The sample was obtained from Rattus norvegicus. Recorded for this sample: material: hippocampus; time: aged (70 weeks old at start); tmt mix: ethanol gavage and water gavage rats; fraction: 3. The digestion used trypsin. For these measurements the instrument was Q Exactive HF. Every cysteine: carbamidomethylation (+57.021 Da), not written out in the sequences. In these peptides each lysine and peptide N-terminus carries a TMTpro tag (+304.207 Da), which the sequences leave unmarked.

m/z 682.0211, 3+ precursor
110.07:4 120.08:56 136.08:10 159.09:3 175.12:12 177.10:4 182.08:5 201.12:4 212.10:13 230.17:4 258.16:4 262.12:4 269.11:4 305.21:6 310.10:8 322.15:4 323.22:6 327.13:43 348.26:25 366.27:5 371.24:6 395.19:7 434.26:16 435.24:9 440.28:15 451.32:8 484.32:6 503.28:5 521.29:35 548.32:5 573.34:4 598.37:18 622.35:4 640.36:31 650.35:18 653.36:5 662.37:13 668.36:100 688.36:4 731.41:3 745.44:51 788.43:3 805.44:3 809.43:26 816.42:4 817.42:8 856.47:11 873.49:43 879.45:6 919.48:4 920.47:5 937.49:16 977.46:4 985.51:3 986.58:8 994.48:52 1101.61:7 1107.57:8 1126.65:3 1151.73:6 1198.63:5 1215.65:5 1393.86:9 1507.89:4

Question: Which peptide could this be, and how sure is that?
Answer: ESFPNDLQFNILM[Oxidation]R [confident]

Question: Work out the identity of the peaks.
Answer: {"175.12": "y1", "322.15": "y2", "435.24": "y3", "548.32": "y4", "662.37": "y5", "809.43": "y6", "937.49": "y7", "434.26": "b1", "521.29": "b2", "668.36": "b3", "879.45": "b5", "994.48": "b6", "1107.57": "b7", "258.16": "y2-CH4SO", "371.24": "y3-CH4SO", "484.32": "y4-CH4SO", "598.37": "y5-CH4SO", "745.44": "y6-CH4SO", "873.49": "y7-CH4SO", "920.47": "y7-NH3", "986.58": "y8-CH4SO", "1101.61": "y9-CH4SO", "1215.65": "y10-CH4SO", "503.28": "b2-H2O", "650.35": "b3-H2O", "977.46": "b6-NH3", "640.36": "a3", "212.10": "internal PN", "262.12": "internal FN", "327.13": "internal PND", "120.08": "immonium F", "305.21": "cleaved tag"}

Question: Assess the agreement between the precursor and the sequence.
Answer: The m/z should be 682.0213 in theory, so the error is -0.3 ppm.